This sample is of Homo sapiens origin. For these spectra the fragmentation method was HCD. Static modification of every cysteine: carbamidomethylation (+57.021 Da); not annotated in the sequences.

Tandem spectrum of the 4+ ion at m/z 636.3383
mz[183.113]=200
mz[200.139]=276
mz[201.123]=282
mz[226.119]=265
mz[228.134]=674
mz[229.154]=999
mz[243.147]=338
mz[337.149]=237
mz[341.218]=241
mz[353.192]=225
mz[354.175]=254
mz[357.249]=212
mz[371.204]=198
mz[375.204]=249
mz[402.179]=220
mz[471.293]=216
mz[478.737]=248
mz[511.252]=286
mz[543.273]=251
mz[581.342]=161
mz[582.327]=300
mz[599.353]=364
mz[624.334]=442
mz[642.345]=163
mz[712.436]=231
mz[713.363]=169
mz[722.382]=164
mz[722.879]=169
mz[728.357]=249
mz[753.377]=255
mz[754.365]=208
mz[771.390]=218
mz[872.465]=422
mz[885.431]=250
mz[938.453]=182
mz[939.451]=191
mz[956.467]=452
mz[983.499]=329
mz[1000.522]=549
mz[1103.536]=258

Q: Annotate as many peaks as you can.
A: y(2) +PL (229.15), y(3) +K (357.25), y(4) +N (471.29), y(5) +Q (599.35), y(6) +I (712.44), y(7) +C (872.47), y(8) +Q (1000.52), b(6) (642.35), b(7) +E (771.39), b(8) +N (885.43), b(9) +A (956.47), b(9)^2 (478.74), b(10) +F (1103.54), b(13)^2 +LNL (722.38), y(5)-NH3 (582.33), y(8)-NH3 (983.50), b(5)-H2O (511.25), b(6)-H2O (624.33), b(7)-H2O (753.38), b(7)-NH3 (754.37), b(9)-H2O (938.45), a(2) (201.12), internal-LN-CO (200.14), internal-LN (228.13), internal-NK (243.15), internal-LNL (341.22), internal-QNK (371.20), internal-FLN (375.20), internal-QCI (402.18), b(13)^2 M+1 (722.88), b(9)-H2O M+1 (939.45)

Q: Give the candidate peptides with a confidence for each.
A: {"EVKGDLENAFLNLVQCIQNKPL": 0.99}

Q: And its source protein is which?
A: Annexin A2 (ANXA2, P07355), residues 247 to 268.